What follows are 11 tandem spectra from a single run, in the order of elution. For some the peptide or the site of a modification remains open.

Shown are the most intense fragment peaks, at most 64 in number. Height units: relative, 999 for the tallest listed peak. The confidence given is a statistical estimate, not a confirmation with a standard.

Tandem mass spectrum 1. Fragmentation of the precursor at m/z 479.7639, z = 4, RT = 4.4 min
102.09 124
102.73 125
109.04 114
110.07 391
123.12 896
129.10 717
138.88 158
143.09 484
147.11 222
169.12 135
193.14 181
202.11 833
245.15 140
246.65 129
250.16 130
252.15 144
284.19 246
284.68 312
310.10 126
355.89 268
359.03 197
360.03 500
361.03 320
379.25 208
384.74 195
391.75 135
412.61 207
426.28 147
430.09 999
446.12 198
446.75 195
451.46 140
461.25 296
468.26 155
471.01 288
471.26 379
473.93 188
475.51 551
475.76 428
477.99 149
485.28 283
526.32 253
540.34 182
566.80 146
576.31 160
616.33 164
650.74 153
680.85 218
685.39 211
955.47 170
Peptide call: KKPTTEVEVKEEEK[+114.0429]K (65%) or KKPTTEVEVK[+114.0429]EEEKK (20%)
Localization is not certain.
Source protein: Dehydrin ERD14 (ERD14, P42763)
Ions assigned for the leading candidate:
b2++: 129.10
y1: 147.11
parent-NH3++++: 475.51
parent-NH3++++ isotope: 475.76
y8++: 566.80
y9++: 616.33
y10++: 680.85
b6: 685.39

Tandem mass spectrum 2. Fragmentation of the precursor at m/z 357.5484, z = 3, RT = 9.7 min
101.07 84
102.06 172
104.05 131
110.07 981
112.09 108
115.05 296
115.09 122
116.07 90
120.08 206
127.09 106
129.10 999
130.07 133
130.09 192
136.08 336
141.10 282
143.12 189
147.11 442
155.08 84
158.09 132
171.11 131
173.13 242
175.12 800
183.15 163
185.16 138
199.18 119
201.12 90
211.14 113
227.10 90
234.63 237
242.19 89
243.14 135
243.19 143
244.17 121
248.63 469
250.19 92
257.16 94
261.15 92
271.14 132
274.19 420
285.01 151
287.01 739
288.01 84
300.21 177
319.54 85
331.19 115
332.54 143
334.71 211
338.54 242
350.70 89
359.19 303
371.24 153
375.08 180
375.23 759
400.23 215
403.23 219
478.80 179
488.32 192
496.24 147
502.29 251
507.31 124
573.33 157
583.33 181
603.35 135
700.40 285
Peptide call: KK[+114.0429]PDLTVR (90%) or K[+114.0429]KPDLTVR (5%)
Localization is not certain.
Ions assigned for the leading candidate:
imm(R-NH3): 112.09
y1-NH3: 158.09
y1: 175.12
y2-NH3: 257.16
y2: 274.19
y6++: 350.70
b2: 371.24
y3: 375.23
y4: 488.32
b4: 583.33
y5: 603.35
y6: 700.40

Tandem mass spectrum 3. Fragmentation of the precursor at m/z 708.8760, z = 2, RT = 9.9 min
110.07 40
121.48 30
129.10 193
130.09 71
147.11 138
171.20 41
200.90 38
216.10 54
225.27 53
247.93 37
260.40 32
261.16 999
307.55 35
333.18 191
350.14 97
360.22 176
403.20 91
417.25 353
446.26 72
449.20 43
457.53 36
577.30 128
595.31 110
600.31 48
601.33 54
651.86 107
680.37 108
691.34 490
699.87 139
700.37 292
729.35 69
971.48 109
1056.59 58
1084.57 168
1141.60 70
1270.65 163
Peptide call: NTIRDEK[+114.0429]IGEK (99%)
Ions assigned:
y1-H2O: 129.10
y1-NH3: 130.09
y1: 147.11
b2: 216.10
y3: 333.18
y4: 446.26
b5: 600.31
y9++: 601.33
y10++: 651.86
parent-H2O++: 699.87
parent-NH3++: 700.37
b6: 729.35
b7: 971.48
b8: 1084.57
b9: 1141.60
b10: 1270.65

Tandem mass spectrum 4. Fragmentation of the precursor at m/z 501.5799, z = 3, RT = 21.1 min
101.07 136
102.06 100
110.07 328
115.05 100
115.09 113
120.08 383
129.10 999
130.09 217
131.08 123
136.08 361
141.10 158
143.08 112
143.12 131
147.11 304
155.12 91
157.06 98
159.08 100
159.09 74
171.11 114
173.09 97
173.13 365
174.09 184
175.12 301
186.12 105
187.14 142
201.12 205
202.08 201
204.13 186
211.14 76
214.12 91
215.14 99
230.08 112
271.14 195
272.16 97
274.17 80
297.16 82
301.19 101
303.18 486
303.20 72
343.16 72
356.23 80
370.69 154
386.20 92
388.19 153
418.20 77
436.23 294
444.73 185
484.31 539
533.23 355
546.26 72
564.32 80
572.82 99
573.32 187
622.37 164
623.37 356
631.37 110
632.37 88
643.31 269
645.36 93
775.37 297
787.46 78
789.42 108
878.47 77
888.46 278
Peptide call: NSADGGILK[+114.0429]DDQR (99%)
Ions assigned:
imm(Q): 101.07
a2: 174.09
y1: 175.12
b2: 202.08
internal DGG: 230.08
y2: 303.18
internal DGGI: 343.16
y5++: 388.19
y3: 418.20
y6++: 444.73
y4: 533.23
y5: 775.37
y6: 888.46

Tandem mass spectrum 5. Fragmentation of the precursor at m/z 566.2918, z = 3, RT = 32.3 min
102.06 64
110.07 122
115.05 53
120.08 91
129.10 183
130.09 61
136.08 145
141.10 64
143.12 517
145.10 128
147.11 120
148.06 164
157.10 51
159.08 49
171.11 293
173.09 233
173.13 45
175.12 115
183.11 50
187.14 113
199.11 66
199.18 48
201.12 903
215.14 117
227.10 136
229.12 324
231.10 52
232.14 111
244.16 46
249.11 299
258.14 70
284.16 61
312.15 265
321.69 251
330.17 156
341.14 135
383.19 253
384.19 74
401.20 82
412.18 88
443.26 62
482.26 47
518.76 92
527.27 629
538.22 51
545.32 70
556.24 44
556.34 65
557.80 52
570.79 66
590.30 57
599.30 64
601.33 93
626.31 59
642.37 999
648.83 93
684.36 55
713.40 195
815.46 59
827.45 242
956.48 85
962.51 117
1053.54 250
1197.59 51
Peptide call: DLTAVGSPENAPAK[+114.0429]GR (99%)
Ions assigned:
imm(E): 102.06
internal VG-CO: 129.10
internal AV-CO: 143.12
internal TA-CO: 145.10
internal VG: 157.10
internal AV: 171.11
internal TA: 173.09
y1: 175.12
internal LT-CO: 187.14
internal PE-CO: 199.11
a2: 201.12
internal LT: 215.14
internal PE: 227.10
b2: 229.12
y2: 232.14
b3-H2O: 312.15
y5++: 321.69
b3: 330.17
internal PEN: 341.14
b4-H2O: 383.19
b4: 401.20
internal PENA: 412.18
b5-H2O: 482.26
y9-NH3++: 518.76
y9++: 527.27
y4: 545.32
y10++: 570.79
y11-H2O++: 590.30
y11++: 599.30
b7-H2O: 626.31
y5: 642.37
y12++: 648.83
y13++: 684.36
y6: 713.40
y7: 827.45
y8: 956.48
y9: 1053.54
y11: 1197.59

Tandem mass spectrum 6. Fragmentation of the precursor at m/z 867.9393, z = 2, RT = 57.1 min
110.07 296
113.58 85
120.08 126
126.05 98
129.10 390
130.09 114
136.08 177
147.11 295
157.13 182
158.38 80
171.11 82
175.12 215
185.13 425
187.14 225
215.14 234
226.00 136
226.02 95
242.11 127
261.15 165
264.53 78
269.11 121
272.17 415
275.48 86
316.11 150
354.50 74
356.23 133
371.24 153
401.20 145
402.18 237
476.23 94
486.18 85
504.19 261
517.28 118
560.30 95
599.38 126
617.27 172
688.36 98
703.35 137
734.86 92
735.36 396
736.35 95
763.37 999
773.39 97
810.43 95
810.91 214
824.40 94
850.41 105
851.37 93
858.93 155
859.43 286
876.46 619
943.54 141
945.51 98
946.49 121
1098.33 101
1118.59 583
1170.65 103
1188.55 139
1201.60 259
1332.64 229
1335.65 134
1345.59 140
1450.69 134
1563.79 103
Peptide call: STAEDIK[+114.0429]IGGYDVPR (99%)
Ions assigned:
imm(Y): 136.08
y1: 175.12
b3-H2O: 242.11
y2: 272.17
internal AED: 316.11
y3: 371.24
b5-H2O: 486.18
b5: 504.19
b6: 617.27
y7: 763.37
parent-H2O++: 858.93
b7: 859.43
y8: 876.46
y9: 1118.59

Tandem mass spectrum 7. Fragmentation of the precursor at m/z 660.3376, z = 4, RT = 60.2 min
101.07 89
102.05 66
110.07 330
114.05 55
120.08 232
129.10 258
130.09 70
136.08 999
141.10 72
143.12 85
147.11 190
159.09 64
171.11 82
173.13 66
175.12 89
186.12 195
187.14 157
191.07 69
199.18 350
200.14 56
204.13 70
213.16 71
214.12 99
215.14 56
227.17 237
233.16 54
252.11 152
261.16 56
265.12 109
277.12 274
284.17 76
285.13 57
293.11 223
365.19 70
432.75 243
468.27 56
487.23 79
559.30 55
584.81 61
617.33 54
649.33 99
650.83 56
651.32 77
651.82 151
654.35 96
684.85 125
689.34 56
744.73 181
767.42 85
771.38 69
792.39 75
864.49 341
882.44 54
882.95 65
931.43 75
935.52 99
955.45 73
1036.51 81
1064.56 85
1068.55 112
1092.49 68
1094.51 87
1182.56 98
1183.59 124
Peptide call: [+42.0106]-MAYEPMKPTK[+114.0429]AGLEAPLEQIHK (45%) or [+42.0106]-MAYEPMK[+114.0429]PTKAGLEAPLEQIHK (45%)
Localization is not certain.
Source protein: Small ribosomal subunit protein uS10y (RPS20B, Q9STY6)
Ions assigned for the leading candidate:
imm(Q): 101.07
imm(E): 102.05
imm(H): 110.07
y1-H2O: 129.10
y1-NH3: 130.09
imm(Y): 136.08
y1: 147.11
y2: 284.17
y7++: 432.75
y8++: 468.27
y5: 654.35
y6: 767.42
y7: 864.49
y8: 935.52
y9: 1064.56

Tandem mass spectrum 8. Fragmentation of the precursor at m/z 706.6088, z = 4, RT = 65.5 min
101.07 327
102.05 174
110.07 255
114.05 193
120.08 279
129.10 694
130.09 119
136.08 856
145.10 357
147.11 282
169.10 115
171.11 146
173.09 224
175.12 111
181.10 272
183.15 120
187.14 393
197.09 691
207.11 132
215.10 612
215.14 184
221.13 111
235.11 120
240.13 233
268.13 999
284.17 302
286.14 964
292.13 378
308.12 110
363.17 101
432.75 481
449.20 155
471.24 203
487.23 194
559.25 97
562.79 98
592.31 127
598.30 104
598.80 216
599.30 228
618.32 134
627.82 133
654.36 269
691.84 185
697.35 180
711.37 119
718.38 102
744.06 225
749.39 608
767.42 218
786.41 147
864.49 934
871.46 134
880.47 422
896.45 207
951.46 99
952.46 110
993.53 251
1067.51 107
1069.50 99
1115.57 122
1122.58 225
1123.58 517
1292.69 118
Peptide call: [+42.0106]-MATAYQPMKPGK[+114.0429]AGLEEPLEQIHK (85%)
Ions assigned:
imm(Q): 101.07
imm(E): 102.05
imm(H): 110.07
y1-H2O: 129.10
y1-NH3: 130.09
imm(Y): 136.08
y1: 147.11
y2: 284.17
internal AYQ: 363.17
y7++: 432.75
y10++: 618.32
y5: 654.36
y7: 864.49
y15-H2O++: 871.46
y15++: 880.47
y8: 993.53
y9: 1122.58
y11: 1292.69

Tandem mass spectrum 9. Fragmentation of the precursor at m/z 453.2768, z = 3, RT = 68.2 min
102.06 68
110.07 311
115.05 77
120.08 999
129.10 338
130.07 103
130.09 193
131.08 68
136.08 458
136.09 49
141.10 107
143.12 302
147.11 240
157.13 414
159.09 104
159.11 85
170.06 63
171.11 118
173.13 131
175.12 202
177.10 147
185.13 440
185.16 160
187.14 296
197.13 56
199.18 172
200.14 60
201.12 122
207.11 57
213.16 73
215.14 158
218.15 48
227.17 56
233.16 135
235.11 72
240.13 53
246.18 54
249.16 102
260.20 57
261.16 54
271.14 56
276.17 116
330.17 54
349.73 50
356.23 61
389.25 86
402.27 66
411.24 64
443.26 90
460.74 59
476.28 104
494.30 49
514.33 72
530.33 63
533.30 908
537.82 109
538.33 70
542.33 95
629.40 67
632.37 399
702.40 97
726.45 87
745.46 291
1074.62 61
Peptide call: LAVSK[+114.0429]LVGSLTR (99%)
Source protein: Coatomer subunit gamma (At4g34450, Q0WW26)
Ions assigned:
a2: 157.13
y1: 175.12
b2: 185.13
y2: 276.17
y3: 389.25
internal SK[+114.0429]L: 443.26
y4: 476.28
y8++: 494.30
y5: 533.30
y9++: 537.82
internal VSK[+114.0429]L: 542.33
y6: 632.37
b6: 726.45
y7: 745.46
y9: 1074.62

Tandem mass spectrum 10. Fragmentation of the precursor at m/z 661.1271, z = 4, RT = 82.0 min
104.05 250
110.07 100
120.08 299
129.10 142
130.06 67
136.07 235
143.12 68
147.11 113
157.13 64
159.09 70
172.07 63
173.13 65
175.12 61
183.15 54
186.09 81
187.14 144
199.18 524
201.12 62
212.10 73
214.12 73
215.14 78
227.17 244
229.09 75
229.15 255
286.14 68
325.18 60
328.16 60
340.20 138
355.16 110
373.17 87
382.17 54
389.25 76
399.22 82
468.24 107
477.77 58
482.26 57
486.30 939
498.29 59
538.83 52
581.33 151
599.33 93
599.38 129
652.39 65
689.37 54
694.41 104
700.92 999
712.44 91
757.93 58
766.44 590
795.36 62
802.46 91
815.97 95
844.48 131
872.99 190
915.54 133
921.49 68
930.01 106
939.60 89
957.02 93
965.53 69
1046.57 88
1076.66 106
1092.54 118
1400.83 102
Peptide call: LLGDVTIANGGVMPNIHNLLLPK[+114.0429]K (99%)
Ions assigned:
imm(M): 104.05
imm(H): 110.07
y1-H2O: 129.10
y1: 147.11
internal NG: 172.07
internal VT-CO: 173.13
internal AN: 186.09
internal TI-CO: 187.14
a2: 199.18
internal VT: 201.12
internal PN: 212.10
internal GGV: 214.12
internal TI: 215.14
b2: 227.17
internal NGG: 229.09
internal LGD: 286.14
internal PNI: 325.18
internal NGGV: 328.16
internal PK[+114.0429]: 340.20
internal GDVT: 373.17
y2: 389.25
b4: 399.22
y3: 486.30
b5: 498.29
y8++: 538.83
b6-H2O: 581.33
b6: 599.33
y4: 599.38
y10++: 652.39
internal PNIHNL: 689.37
b7-H2O: 694.41
y11++: 700.92
y12-NH3++: 757.93
y12++: 766.44
y13++: 815.97
y14++: 844.48
y15++: 872.99
y16++: 930.01
y7: 939.60
y17-NH3++: 957.02
y17++: 965.53
y8: 1076.66
y11: 1400.83

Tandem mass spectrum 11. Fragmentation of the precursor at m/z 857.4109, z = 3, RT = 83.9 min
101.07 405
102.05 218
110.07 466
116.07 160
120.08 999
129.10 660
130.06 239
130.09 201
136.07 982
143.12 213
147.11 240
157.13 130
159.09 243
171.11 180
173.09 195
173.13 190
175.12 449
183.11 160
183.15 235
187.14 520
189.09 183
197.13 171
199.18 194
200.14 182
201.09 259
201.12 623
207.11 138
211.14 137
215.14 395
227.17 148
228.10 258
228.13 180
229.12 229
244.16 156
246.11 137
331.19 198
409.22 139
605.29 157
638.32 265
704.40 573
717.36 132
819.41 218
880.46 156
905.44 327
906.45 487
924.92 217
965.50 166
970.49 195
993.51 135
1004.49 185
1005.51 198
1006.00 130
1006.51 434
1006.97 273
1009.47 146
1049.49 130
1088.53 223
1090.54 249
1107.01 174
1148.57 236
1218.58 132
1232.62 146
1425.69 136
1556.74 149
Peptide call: STGISLYYEMTDESLK[+114.0429]SFTGAR (90%)
Source protein: Elongation factor 2 (LOS1, Q9ASR1)
Ions assigned:
imm(E): 102.05
imm(F): 120.08
imm(Y): 136.07
y1: 175.12
b2: 189.09
b3-H2O: 228.10
b3: 246.11
y6: 638.32
y7: 880.46
y15++: 924.92
y12: 1425.69
y13: 1556.74

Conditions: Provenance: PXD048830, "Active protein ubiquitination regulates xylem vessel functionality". Sample species: Arabidopsis thaliana. The proteins underwent trypsin digestion. Recorded with HCD fragmentation (instrument: Q Exactive Plus).